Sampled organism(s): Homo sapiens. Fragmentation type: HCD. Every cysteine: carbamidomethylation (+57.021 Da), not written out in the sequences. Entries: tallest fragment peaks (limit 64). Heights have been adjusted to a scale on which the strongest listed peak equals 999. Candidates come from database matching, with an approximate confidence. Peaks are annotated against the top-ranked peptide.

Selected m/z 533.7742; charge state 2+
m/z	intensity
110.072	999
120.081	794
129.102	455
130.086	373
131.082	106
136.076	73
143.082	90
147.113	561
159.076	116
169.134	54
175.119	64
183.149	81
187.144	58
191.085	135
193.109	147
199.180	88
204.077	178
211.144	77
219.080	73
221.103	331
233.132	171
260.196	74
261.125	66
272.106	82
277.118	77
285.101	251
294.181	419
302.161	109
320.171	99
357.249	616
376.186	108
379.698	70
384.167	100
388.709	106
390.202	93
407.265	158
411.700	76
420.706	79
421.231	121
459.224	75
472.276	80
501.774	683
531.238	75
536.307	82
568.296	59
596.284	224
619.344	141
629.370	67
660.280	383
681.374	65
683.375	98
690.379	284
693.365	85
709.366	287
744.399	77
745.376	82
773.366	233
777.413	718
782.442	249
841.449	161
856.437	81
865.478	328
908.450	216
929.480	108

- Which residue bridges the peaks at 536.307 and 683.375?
  Measured gap 147.068 versus residue mass 147.068: a match to phenylalanine (F).

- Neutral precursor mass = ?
  1065.534 Da = 2 × (m/z − 1.00728).

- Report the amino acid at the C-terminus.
  Lysine [K].

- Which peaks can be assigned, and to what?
  110.07 imm H
120.08 imm F
129.10 y1-H2O
130.09 y1-NH3
147.11 y1
221.10 b2-CH4SO
285.10 b2
294.18 y2
320.17 b3-CH4SO
376.19 internal VFE
384.17 b3
390.20 internal FEL
407.27 y3
501.77 precursor-CH4SO^2+
531.24 b4
536.31 y4
596.28 b5-CH4SO
660.28 b5
683.38 y5
709.37 b6-CH4SO
773.37 b6
782.44 y6
856.44 b7-CH4SO
865.48 y7-CH4SO
929.48 y7

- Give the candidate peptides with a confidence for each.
  * HM[Oxidation]VFELFK - very strong, 99%

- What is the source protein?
  [Pyruvate dehydrogenase (acetyl-transferring)] kinase isozyme 1, mitochondrial (PDK1, Q15118), residues 275 to 282.

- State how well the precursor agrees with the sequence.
  The m/z calculates to 533.7731, so the error is +2.0 ppm.

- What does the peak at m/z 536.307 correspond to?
  The ion y4 accounts for m/z 536.307: the last 4 residues (ELFK), charge 1+.